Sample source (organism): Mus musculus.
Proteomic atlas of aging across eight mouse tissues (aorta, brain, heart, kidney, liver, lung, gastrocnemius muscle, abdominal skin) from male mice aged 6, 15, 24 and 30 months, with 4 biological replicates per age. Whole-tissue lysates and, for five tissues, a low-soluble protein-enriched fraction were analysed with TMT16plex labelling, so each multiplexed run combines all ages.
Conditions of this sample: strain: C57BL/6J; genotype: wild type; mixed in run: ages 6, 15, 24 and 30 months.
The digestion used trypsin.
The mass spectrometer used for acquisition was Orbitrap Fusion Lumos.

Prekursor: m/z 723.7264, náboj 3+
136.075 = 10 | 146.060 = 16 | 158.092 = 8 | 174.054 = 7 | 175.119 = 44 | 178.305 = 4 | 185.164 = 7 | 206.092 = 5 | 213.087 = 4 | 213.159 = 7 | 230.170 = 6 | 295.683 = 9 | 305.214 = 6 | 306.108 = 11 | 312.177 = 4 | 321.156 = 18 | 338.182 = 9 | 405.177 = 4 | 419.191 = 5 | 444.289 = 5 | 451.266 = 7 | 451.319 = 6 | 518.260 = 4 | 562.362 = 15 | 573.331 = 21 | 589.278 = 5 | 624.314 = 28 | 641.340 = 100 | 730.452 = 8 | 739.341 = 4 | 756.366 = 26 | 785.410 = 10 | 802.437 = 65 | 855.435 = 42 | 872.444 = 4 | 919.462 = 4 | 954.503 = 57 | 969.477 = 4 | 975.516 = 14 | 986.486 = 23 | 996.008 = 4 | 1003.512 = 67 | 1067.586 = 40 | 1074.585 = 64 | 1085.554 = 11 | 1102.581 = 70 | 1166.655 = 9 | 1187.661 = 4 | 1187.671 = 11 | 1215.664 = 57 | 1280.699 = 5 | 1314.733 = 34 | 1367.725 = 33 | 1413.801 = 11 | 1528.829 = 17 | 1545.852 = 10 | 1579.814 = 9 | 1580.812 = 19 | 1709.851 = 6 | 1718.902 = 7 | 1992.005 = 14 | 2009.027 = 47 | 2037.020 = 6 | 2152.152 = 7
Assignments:
  175.12 y1 +R
  338.18 y2 +Y
  451.27 y3 +L
  641.34 y4 +W(kyn)
  756.37 y5 +D
  855.44 y6 +V
  954.50 y7 +V
  1067.59 y8 +I
  1166.66 y9 +V
  1280.70 y10 +N
  1367.73 y11 +S
  1579.81 y13 +PD
  295.68 b2 2+ +(tmtpro)-RE
  802.44 b4 +PD
  1003.51 b6 +SN
  1102.58 b7 +V
  1215.66 b8 +I
  1314.73 b9 +V
  1413.80 b10 +V
  1528.83 b11 +D
  1718.90 b12 +W(kyn)
  158.09 y1-NH3
  321.16 y2-NH3
  624.31 y4-NH3
  739.34 y5-NH3
  573.33 b2-NH3
  785.41 b4-NH3
  872.44 b5-NH3
  986.49 b6-NH3
  1085.55 b7-NH3
  562.36 a2
  975.52 a6
  1074.59 a7
  1187.67 a8
  185.16 int(VI-CO)
  213.09 int(PD)
  213.16 int(VI)
  306.11 int(DW(kyn))
  405.18 int(VDW(kyn))
  419.19 int(DW(kyn)L)
  518.26 int(VDW(kyn)L)
  136.08 immonium Y
  305.21 whole tag
Peptide matches:
* (tmtpro)-REPDSNVIVVDW(kyn)LYR (fairly high, 90%)
Molecular formula: C91[13C]7H154N24[15N]2O29 | Precursor error: +1.1 ppm | Explained intensity: 84% | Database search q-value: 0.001 | Source protein: Lipoprotein lipase (Lpl, P11152) | Location: 102-116